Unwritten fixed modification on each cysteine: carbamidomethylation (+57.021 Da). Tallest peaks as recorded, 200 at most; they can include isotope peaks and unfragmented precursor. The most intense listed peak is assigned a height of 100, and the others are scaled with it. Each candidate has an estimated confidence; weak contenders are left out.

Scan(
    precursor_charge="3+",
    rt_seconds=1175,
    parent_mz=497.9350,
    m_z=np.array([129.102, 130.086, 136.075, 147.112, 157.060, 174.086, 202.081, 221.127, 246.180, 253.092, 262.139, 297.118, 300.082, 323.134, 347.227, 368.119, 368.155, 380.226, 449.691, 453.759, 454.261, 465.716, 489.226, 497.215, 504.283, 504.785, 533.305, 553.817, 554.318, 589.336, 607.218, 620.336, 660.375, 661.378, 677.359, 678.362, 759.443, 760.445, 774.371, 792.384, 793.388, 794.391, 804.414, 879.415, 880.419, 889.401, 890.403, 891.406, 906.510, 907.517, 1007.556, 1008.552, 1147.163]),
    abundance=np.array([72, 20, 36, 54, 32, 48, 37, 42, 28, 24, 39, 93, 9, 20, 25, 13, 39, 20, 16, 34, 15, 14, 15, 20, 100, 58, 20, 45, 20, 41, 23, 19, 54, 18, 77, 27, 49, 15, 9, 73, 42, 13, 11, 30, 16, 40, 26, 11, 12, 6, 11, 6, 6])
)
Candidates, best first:
* EGQAVTFVATRGQK - 99%
Modifications: none; Elemental formula: C64H106N20O21; Explained intensity: 48%; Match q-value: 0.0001; Precursor neutral mass: 1490.783 Da; Order taken from the database: E1-A4, T10-Q13
Fragment annotation: 504.283 is y9²⁺ | 297.118 is b3-H2O | 129.102 is y1-H2O | 504.785 is y9²⁺+i | 660.375 is y6 | 147.112 is y1 | 759.443 is y7 | 553.817 is y10²⁺ | 589.336 is y5 | 368.155 is b4-H2O | 453.759 is y8²⁺ | 380.226 is y7²⁺ | 130.086 is y1-NH3 | 554.318 is y10²⁺+i | 661.378 is y6+i | 454.261 is y8²⁺+i | 760.445 is y7+i | 906.510 is y8 | 1007.556 is y9 | 907.517 is y8+i | 1008.552 is y9+i
Further peaks fit a co-eluting peptide: NSDGSWTVK, 2+, precursor 497.24. Ions: 202.081 is b2 | 246.180 is y2 | 347.227 is y3 | 533.305 is y4 | 620.336 is y5 | 677.359 is y6 | 792.384 is y7 | 879.415 is y8

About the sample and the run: The digesting enzyme was trypsin. MS2 spectra: HCD, acquired on Orbitrap Fusion Lumos.